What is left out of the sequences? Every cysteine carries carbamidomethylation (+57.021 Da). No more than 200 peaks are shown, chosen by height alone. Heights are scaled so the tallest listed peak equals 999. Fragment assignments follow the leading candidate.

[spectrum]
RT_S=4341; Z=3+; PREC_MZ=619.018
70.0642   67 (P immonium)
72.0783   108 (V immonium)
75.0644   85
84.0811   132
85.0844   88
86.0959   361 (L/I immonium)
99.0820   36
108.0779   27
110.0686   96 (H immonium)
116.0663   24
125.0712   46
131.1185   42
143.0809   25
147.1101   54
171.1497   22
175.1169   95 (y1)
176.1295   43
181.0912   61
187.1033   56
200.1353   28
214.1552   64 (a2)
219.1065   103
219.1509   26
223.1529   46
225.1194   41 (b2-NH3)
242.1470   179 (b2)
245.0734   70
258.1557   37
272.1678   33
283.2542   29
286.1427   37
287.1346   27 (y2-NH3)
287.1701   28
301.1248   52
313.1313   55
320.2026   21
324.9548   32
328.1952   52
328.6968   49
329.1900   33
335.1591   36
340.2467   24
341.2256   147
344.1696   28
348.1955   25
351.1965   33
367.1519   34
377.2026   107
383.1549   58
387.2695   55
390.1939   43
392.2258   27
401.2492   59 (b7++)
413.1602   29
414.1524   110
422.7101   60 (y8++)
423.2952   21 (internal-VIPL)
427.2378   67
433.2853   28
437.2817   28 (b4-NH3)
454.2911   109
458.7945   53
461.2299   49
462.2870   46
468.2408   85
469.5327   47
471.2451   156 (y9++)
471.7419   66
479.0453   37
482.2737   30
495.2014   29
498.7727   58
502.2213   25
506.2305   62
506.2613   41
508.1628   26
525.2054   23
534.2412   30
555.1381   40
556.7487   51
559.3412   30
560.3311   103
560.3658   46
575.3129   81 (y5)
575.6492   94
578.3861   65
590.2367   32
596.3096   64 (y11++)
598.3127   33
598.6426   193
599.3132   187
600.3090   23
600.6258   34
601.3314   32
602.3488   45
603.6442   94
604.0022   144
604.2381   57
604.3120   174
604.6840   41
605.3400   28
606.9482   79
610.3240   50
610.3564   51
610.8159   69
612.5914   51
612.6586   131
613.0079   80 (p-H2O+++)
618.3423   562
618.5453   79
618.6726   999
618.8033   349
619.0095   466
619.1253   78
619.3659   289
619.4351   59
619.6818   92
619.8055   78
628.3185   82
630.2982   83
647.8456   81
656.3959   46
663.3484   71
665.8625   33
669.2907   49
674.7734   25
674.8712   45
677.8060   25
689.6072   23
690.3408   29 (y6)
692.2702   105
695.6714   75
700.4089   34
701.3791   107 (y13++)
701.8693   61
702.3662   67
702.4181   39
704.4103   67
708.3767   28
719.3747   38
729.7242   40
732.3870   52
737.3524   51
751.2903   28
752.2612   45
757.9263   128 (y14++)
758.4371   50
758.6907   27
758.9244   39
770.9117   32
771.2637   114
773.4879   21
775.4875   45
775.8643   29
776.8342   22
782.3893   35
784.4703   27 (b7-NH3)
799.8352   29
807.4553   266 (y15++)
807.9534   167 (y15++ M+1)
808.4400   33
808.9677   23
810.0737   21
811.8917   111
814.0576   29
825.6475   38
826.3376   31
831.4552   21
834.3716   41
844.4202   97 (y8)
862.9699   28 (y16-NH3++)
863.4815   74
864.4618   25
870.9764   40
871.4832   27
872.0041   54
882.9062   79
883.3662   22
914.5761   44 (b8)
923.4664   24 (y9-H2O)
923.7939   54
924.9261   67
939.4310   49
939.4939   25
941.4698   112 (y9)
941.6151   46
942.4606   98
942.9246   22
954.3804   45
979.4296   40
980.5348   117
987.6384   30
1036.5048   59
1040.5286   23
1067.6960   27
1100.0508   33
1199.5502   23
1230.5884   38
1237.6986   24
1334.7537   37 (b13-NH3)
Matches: {"IQVIPLHLPPGDASIER": "very high"}
Theoretical neutral mass: 1854.0363 Da
Explained intensity: 19%
Bonds covered: 10 of 16
Observed mass: 1854.032 Da
Residues whose order the peaks leave open: I1-Q2, P5-L6, P10-G11, A13-E16

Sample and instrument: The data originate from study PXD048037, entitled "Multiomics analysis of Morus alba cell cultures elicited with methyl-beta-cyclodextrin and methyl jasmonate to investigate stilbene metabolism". The specimen is from Morus alba. Recorded for this sample: material: suspension culture cells; extract: total protein, phenol extraction, tryptic digest; time: 72 h. Digest: trypsin. Data were collected with CID fragmentation on 6550 iFunnel Q-TOF LC/MS.